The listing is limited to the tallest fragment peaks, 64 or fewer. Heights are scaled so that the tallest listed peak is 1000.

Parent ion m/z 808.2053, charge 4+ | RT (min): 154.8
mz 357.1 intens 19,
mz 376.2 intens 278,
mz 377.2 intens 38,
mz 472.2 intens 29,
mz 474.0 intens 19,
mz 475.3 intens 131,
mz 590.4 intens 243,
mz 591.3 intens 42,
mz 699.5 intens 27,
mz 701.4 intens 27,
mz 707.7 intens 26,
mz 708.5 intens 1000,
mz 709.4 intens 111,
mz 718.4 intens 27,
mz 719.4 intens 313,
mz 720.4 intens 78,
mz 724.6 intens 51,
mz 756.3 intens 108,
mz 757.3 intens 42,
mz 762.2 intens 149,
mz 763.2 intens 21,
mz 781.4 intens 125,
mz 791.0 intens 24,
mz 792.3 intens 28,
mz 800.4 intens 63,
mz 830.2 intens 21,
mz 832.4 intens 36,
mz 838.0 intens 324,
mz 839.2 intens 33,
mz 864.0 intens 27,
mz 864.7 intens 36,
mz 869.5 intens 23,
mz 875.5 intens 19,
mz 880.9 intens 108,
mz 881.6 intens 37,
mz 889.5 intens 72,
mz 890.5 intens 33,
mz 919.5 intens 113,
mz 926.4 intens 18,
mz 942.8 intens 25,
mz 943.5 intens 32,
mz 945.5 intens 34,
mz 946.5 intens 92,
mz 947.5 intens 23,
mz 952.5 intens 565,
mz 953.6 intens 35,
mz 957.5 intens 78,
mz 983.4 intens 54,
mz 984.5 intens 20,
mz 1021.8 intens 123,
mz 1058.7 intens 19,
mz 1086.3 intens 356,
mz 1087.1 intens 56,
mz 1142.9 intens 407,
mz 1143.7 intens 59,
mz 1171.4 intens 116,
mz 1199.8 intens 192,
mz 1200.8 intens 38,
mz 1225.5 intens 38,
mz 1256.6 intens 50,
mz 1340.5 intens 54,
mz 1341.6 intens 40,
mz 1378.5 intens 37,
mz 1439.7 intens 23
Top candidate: [+229.1629]-SVIGLMDIK[+229.1629]PVDWEEIGGLEDVK[+229.1629]
Probability correct: 99%
Modified residues: a TMT 6/10/11-plex tag on the N-terminus, a TMT 6/10/11-plex tag on K9 and a TMT 6/10/11-plex tag on K23
Formula: C138[13C]12H244N29[15N]3O43S
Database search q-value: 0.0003
From protein: ATPase family gene 2 protein homolog B (AFG2B, Q9BVQ7)
Position in protein: 451-473
Order taken from the database: S1-D7, P10-D12, W13-E14
Ion assignments: y1 at 376.2, y1 isotope at 377.2, y2 at 475.3, y3 at 590.4, y3 isotope at 591.3, y4-H2O at 701.4, b9++ at 708.5, y4 at 719.4, y4 isotope at 720.4, y5 at 832.4, b12++ at 864.0, y6 at 889.5, y6 isotope at 890.5, b7 at 945.5, y7 at 946.5, y7 isotope at 947.5, b14++ at 1021.8, b8 at 1058.7, b15++ at 1086.3, b16++ or y16++ at 1142.9, b17++ at 1171.4, b18++ at 1199.8, b21++ at 1378.5

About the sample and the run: Sample source (organism): Homo sapiens. Experimental condition: fraction: 18. Digestion protease: trypsin. The fragmentation method was CID, and the measurements were made on Orbitrap Fusion Lumos. Fragment masses are of low resolution, good to about 0.5 m/z.